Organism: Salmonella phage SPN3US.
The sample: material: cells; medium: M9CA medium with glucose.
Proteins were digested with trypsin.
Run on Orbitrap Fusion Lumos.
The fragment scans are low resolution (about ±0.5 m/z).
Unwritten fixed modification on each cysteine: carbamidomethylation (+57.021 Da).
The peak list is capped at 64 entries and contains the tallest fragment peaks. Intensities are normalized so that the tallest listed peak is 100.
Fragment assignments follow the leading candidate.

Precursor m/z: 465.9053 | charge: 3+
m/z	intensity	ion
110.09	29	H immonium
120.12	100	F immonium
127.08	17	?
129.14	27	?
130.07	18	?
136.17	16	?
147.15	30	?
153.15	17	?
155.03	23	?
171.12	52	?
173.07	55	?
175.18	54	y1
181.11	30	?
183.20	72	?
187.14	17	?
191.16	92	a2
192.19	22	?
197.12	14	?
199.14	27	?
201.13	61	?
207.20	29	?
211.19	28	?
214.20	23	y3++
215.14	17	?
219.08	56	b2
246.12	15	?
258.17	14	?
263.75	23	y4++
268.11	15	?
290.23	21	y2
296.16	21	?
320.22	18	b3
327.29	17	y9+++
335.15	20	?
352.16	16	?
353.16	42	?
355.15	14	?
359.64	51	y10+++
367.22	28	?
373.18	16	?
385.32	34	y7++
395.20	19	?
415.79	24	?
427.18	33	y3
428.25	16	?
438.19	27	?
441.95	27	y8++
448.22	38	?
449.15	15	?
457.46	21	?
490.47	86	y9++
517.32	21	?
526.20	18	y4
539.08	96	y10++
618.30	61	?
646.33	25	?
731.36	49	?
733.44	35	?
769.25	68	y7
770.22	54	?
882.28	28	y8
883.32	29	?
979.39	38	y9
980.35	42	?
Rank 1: AFTPPLGGEVHDR [0.99]
PTMs: none
Molecular formula: C62H94N18O19
Calculated mass: 1394.6943 Da
Explained intensity: 42%
Backbone bonds with an ion: 9 of 12
Species: Salmonella phage
Neutral mass: 1394.694 Da
Order not shown by the fragments: A1-F2, G7-E9